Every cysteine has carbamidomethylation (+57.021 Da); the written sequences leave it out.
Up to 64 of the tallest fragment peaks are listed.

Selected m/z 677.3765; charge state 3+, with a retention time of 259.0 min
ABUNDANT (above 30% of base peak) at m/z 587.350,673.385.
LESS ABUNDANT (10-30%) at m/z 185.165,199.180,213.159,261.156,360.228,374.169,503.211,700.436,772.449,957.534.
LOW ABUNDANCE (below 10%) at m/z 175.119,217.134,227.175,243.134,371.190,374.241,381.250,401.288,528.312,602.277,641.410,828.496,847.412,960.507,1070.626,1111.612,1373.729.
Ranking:
1. LLAEYQEILEQIGELIR	very strong
Mods: none; Error: -0.9 ppm; Cleavages seen: 9 of 16; Protein match: DNA gyrase subunit A (gyrA, Q88M08); Residues whose order the peaks leave open: A3-E7, G13-E14
Labelled peaks: y1 = 175.119 | y3 = 401.288 | y5 = 587.350 | y6 = 700.436 | y7 = 828.496 | y8 = 957.534 | y9 = 1070.626 | b2 = 227.175 | b7 = 847.412 | b8 = 960.507 | a2 = 199.180 | internal EI = 243.134 | internal QEI = 371.190

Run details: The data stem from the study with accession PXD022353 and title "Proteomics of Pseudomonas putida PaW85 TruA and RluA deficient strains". The sample was taken from Pseudomonas putida KT2440. Recorded for this sample: strain: PaW85 (KT2440 isogenic); material: whole cells; genotype: truA deletion; medium: M9 glucose + casamino acids; time: mid-log phase. The digest was prepared with trypsin. These spectra were measured on LTQ Orbitrap XL.